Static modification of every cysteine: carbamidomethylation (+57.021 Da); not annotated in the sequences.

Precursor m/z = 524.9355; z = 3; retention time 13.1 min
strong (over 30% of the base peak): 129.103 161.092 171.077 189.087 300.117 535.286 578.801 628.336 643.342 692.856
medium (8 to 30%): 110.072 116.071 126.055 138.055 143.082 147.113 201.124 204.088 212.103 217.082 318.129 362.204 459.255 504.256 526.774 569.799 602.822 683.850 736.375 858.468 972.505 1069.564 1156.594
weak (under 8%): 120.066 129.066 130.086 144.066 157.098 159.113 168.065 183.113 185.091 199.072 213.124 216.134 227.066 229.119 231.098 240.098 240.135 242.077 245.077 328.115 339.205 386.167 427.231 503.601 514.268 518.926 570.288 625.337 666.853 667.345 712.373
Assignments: [(147.113, "y1 +K"), (362.204, "y3 +NT"), (459.255, "y4 +P"), (643.342, "y6 +PS"), (858.468, "y8 +SK"), (972.505, "y9 +N"), (1069.564, "y10 +P"), (535.286, "y10^2"), (1156.594, "y11 +S"), (578.801, "y11^2"), (628.336, "y12^2 +V"), (692.856, "y13^2 +E"), (736.375, "y14^2 +S"), (189.087, "b2 +TS"), (318.129, "b3 +E"), (129.103, "y1-H2O"), (130.086, "y1-NH3"), (116.071, "y2-NH3^2"), (625.337, "y6-H2O"), (526.774, "y10-NH3^2"), (569.799, "y11-H2O^2"), (570.288, "y11-NH3^2"), (683.850, "y13-H2O^2"), (171.077, "b2-H2O"), (300.117, "b3-H2O"), (161.092, "a2"), (518.926, "precursor-H2O^3"), (157.098, "internal-SP-CO"), (185.091, "internal-SP"), (199.072, "internal-SE-H2O"), (201.124, "internal-EV-CO"), (212.103, "internal-PN"), (216.134, "internal-SK"), (217.082, "internal-SE"), (229.119, "internal-EV"), (386.167, "internal-SPNS"), (427.231, "internal-PNSK")]
Candidate: TSEVSPNSKPSPNTK, 0.99
Elemental formula: C65H109N19O26 | Calculated monoisotopic mass: 1571.7791 Da | Mass error: +3.5 ppm | Matched intensity: 79% | Cleavages seen: 11 of 14 | Residues the ladder does not order: S8-K9, P10-S11, N13-T14

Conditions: Origin (species): Homo sapiens. The fragments were produced by HCD.